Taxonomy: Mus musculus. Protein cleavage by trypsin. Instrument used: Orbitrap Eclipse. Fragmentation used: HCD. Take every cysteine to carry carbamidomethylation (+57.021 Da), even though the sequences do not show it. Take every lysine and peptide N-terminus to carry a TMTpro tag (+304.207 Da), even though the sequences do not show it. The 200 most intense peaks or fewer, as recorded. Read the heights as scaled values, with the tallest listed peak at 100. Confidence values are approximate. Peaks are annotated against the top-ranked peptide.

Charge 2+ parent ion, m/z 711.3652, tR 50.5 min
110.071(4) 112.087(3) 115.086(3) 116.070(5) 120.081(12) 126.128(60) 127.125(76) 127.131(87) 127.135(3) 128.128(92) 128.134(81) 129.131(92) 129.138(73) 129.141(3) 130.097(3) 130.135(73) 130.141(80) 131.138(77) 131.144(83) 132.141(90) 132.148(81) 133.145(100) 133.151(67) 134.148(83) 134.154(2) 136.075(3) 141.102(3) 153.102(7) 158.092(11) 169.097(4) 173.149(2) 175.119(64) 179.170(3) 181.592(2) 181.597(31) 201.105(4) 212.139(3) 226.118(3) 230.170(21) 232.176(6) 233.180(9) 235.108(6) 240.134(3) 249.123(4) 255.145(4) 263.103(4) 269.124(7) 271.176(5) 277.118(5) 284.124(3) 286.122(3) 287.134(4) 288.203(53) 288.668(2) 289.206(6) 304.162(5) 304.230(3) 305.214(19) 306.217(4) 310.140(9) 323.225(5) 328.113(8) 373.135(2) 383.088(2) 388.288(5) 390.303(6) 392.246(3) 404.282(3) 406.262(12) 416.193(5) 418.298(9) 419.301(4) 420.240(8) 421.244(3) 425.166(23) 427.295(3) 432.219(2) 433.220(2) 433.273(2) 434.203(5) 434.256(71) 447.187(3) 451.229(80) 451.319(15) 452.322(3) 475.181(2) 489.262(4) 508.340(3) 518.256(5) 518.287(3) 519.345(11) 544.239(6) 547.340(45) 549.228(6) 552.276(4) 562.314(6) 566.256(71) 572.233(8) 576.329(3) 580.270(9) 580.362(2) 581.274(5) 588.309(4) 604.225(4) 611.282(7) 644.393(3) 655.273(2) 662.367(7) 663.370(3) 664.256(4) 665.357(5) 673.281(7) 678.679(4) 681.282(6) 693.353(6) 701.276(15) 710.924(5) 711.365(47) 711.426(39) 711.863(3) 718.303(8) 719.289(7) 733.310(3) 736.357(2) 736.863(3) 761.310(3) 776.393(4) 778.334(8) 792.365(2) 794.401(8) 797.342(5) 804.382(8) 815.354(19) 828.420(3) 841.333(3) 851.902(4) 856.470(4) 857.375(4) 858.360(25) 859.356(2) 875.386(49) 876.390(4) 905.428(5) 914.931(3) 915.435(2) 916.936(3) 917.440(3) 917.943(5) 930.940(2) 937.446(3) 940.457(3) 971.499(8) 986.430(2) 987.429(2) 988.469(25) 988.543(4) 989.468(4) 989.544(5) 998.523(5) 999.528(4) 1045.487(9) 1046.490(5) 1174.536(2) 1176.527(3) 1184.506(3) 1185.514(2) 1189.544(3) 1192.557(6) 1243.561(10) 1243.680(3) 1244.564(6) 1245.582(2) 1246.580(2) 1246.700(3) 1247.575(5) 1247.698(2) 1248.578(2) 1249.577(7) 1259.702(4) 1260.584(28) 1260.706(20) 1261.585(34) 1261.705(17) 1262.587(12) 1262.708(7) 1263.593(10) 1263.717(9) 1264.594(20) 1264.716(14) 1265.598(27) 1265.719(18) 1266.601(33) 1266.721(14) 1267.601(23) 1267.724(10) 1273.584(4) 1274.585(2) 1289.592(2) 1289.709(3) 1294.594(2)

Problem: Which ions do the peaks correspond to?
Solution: 112.087 is immonium R-NH3; 120.081 is immonium F; 126.128 is reporter ion; 127.125 is reporter ion; 127.131 is reporter ion; 127.135 is reporter ion; 128.128 is reporter ion; 128.134 is reporter ion; 129.131 is reporter ion; 129.138 is reporter ion; 129.141 is reporter ion; 130.135 is reporter ion; 130.141 is reporter ion; 131.138 is reporter ion; 131.144 is reporter ion; 132.141 is reporter ion; 132.148 is reporter ion; 133.145 is reporter ion; 133.151 is reporter ion; 134.148 is reporter ion; 134.154 is reporter ion; 158.092 is y1-NH3+; 175.119 is y1+; 235.108 is DF-CO internal; 249.123 is FE-CO internal; 263.103 is DF internal; 277.118 is FE internal; 287.134 is y2-NH3+; 304.162 is y2+; 305.214 is tag ion; 306.217 is tag ion isotope; 310.140 is PPD internal; 328.113 is PDD internal; 406.262 is a1+; 425.166 is PPDD internal; 433.220 is y3-H2O+; 434.203 is y3-NH3+; 434.256 is b1+; 451.229 is y3+; 475.181 is PDDF internal; 519.345 is a2+; 547.340 is b2+; 549.228 is y4-NH3+; 566.256 is y4+; 572.233 is PPDDF internal; 604.225 is PDDFE internal; 644.393 is b3+; 664.256 is y5-NH3+; 681.282 is y5+; 701.276 is PPDDFE internal; 711.365 is precursor++; 711.863 is precursor++ isotope; 761.310 is y6-NH3+; 778.334 is y6+; 856.470 is b5+; 857.375 is y7-H2O+; 858.360 is y7-NH3+; 859.356 is y7-NH3+ isotope; 875.386 is y7+; 876.390 is y7+ isotope; 971.499 is b6+; 988.469 is y8+; 989.468 is y8+ isotope

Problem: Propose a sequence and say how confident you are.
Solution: EIPPDDFER
Probability: 0.99
Runners-up: nothing close

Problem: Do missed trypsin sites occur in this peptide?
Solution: Missed sites: 0.